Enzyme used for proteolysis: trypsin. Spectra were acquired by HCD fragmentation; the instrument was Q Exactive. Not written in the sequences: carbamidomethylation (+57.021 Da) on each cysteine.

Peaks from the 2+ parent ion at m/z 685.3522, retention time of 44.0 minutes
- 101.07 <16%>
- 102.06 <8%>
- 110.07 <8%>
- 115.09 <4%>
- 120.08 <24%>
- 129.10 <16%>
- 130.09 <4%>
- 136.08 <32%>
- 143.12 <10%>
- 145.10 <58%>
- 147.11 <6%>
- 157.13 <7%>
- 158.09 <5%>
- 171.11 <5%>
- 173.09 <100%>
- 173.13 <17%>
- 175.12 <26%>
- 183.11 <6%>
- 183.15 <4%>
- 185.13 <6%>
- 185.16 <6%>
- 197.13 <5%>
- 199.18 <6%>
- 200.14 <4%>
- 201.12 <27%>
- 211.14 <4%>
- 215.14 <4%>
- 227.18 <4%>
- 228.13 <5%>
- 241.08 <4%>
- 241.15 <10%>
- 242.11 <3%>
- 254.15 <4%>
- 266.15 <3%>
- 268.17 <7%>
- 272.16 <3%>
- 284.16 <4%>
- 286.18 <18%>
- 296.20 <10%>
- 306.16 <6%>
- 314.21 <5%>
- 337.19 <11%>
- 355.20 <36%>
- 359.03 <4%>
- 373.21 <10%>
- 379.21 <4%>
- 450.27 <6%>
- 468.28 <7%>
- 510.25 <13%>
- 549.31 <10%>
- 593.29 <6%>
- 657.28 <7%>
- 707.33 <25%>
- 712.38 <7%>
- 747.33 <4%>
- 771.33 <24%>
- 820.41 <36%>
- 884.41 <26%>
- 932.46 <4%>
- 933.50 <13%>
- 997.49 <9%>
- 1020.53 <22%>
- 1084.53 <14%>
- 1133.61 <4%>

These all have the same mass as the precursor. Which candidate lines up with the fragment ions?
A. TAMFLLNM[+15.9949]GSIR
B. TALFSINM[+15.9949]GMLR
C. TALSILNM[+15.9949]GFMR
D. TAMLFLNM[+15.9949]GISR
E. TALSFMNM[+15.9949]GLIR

C fits best. Matches among the b and y ions: 2 for A, 4 for B, 11 for C, 2 for D and 6 for E.

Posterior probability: 0.99
Identified fragments:
y(1) +R	175.12
y(2) +M	306.16
y(4) +GF	510.25
y(5) +M[+15.9949]	657.28
y(6) +N	771.33
y(7) +L	884.41
y(8) +I	997.49
y(9) +S	1084.53
b(2) +TA	173.09
b(3) +L	286.18
b(4) +S	373.21
y(1)-NH3	158.09
y(5)-CH4SO	593.29
y(6)-CH4SO	707.33
y(7)-CH4SO	820.41
y(8)-CH4SO	933.50
y(9)-CH4SO	1020.53
y(10)-CH4SO	1133.61
b(3)-H2O	268.17
b(4)-H2O	355.20
b(5)-H2O	468.28
a(2)	145.10
int AL-CO	157.13
int LS-CO	173.13
int LS-H2O	183.11
int AL	185.13
int IL-CO	199.18
int LN-CO	200.14
int LS	201.12
int IL	227.18
int LN	228.13
int ALS-H2O	254.15
int ALS	272.16
int LSI-H2O	296.20
int LSI	314.21
Imm-F	120.08
Looks chimeric with: M[+15.9949]DKDQLIEEGYYGIFGR, 3+, precursor 683.99. Ions: y(3) 379.21, y(5) 549.31, y(6) 712.38, b(6) 747.33, y(8) 932.46